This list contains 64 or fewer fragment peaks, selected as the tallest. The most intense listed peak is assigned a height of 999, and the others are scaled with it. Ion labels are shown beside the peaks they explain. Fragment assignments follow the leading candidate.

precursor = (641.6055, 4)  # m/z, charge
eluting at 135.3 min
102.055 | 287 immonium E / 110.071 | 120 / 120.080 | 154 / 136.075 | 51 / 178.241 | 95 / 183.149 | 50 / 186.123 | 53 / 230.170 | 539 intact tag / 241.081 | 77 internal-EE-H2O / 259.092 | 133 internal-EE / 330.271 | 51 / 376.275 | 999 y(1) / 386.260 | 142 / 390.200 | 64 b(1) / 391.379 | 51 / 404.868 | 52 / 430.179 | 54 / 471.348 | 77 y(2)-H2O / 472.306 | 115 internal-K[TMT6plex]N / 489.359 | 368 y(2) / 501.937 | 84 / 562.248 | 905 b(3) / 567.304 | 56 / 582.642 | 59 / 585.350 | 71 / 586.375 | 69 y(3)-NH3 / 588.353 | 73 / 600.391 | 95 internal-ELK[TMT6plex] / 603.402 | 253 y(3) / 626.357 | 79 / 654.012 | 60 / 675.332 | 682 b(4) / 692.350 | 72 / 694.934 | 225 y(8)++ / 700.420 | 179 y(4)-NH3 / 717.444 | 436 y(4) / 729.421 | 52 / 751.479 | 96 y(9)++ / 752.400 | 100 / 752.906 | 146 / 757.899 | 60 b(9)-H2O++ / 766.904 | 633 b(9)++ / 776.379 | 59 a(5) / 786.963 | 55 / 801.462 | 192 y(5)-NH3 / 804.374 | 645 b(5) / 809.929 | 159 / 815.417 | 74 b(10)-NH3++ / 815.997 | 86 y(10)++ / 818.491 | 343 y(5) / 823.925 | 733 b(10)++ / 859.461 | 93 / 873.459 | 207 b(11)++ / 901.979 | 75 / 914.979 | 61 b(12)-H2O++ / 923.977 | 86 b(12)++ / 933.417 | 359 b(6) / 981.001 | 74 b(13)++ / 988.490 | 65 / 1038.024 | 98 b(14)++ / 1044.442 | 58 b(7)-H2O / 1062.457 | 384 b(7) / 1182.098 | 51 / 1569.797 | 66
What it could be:
1) [TMT6plex]-C[Carbamidomethyl]GDLEEELK[TMT6plex]NVTNNLK[TMT6plex], 99%
Modified residues: a TMT 6/10/11-plex tag on the N-terminus, carbamidomethylation on C1, a TMT 6/10/11-plex tag on K9 and a TMT 6/10/11-plex tag on K16; Theoretical neutral mass: 2562.3932 Da; Share of listed intensity explained: 81%; Backbone bonds with an ion: 14 of 15; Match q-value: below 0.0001; Source protein: Tropomyosin 4 (TPM4, A0ABI7YWS0); Taxon: Felis catus

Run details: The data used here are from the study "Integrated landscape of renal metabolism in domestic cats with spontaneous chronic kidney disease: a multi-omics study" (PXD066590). Origin (species): Felis catus. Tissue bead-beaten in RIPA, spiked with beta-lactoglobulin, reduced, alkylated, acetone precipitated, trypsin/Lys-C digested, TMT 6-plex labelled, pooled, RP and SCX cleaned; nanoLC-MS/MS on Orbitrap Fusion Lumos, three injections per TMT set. The proteins underwent trypsin digestion. Analysis was carried out on Orbitrap Fusion Lumos.